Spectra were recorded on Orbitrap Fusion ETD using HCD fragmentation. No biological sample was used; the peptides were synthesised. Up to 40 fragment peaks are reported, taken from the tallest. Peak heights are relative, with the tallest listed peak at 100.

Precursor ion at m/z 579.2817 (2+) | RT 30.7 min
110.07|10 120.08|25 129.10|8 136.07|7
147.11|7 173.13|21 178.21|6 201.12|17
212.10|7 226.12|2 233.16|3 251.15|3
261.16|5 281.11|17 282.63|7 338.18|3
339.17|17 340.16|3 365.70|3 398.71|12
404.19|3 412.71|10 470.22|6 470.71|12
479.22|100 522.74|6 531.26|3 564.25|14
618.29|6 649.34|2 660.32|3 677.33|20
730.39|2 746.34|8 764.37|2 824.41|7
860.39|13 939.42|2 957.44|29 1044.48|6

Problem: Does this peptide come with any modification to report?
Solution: No reportable modification.

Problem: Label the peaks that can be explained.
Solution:
281.11 y2+ +FD
531.26 y4+ +HL
618.29 y5+ +S
746.34 y6+ +Q
860.39 y7+ +N
957.44 y8+ +P
479.22 y8++
1044.48 y9+ +S
522.74 y9++
201.12 b2+ +LS
764.37 b7+
470.22 y8-H2O++
470.71 y8-NH3++
173.13 a2+
212.10 internal PN
233.16 internal LF-CO
251.15 internal HL
261.16 internal LF
338.18 internal SHL
340.16 internal PNQ
564.25 internal PNQSH
677.33 internal PNQSHL
110.07 immonium H
120.08 immonium F

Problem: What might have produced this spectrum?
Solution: LSPNQSHLFD
Probability correct: 99%

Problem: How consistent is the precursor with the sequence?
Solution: Theoretical m/z 579.2829; mass error -2.1 ppm.

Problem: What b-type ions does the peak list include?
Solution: b2 and b7.

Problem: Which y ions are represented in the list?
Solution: y2, y4, y5, y6, y7, y8 and y9.

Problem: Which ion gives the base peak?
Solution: The signal at m/z 479.22 corresponds to y8++, namely the last 8 residues (PNQSHLFD), charge 2+.